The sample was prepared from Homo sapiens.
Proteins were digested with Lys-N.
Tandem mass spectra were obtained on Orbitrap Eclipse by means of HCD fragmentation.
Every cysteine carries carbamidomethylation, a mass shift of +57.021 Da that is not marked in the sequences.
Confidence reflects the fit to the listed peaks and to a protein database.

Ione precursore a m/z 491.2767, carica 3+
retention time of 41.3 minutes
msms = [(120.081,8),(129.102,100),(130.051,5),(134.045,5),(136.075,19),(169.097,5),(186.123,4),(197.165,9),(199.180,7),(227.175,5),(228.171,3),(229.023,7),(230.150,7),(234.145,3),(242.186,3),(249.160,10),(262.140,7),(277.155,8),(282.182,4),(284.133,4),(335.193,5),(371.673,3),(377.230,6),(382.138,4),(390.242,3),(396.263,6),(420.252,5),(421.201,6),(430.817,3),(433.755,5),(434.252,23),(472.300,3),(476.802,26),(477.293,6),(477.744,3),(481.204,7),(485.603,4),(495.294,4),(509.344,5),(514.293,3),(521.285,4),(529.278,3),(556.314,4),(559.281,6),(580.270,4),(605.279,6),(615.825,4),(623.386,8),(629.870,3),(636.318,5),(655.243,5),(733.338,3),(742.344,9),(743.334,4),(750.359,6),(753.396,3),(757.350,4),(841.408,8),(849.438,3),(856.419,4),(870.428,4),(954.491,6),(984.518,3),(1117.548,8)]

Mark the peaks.
134.05 → y1 +D
262.14 → y2 +K
605.28 → y5 +DEV
742.34 → y6 +H
371.67 → y6(2+)
841.41 → y7 +V
421.20 → y7(2+)
954.49 → y8 +I
477.74 → y8(2+)
1117.55 → y9 +Y
559.28 → y9(2+)
615.83 → y10(2+) +I
242.19 → b2 +KI
556.31 → b9(2+)
485.60 → precursor-17(3+)
382.14 → int. HDE
390.24 → int. IIY
481.20 → int. VHDE
136.08 → imm Y

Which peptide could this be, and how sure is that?
KIIYIVHDEVKD, probability 0.99

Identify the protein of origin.
Proteasome subunit alpha type-3 (PSMA3, P25788), residues 196 to 207.

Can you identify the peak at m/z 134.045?
The peak at m/z 134.045 is the ion y1, which here means the last residue (D), charge 1+.